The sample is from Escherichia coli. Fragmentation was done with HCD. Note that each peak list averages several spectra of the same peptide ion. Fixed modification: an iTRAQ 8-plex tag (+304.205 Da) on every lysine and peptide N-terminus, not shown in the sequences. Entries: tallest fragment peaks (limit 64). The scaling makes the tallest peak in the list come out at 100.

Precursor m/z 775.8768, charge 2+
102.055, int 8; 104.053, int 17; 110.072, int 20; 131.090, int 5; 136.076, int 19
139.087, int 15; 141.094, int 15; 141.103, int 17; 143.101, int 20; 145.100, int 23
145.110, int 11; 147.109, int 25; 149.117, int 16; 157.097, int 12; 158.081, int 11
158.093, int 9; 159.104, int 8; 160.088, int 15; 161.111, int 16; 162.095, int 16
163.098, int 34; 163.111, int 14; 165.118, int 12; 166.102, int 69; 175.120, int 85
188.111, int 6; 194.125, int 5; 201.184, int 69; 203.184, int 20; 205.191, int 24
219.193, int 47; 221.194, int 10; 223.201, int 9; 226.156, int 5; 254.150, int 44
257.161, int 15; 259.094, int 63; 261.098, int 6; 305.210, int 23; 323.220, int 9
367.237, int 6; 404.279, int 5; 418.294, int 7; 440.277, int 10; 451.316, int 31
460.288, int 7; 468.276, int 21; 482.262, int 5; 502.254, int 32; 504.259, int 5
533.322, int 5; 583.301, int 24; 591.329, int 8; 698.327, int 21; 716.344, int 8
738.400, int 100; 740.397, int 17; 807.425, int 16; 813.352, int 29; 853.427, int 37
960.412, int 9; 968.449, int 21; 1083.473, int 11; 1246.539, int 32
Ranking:
#1 YDDN[Deamidated]FMSVVR - 0.99
Backbone bonds with an ion: 7 of 9
Organism: Escherichia coli
Order not shown by the fragments: S7-V9
Fragment assignments:
| m/z | ion |
|---|---|
| 104.053 | immonium M |
| 136.076 | immonium Y |
| 158.093 | y1-NH3 |
| 175.120 | y1 |
| 257.161 | y2-NH3 |
| 305.210 | whole tag |
| 440.277 | a1 |
| 460.288 | y4 |
| 468.276 | b1 |
| 583.301 | b2 |
| 591.329 | y5 |
| 698.327 | b3 |
| 738.400 | y6 |
| 813.352 | b4 |
| 853.427 | y7 |
| 960.412 | b5 |
| 968.449 | y8 |
| 1083.473 | y9 |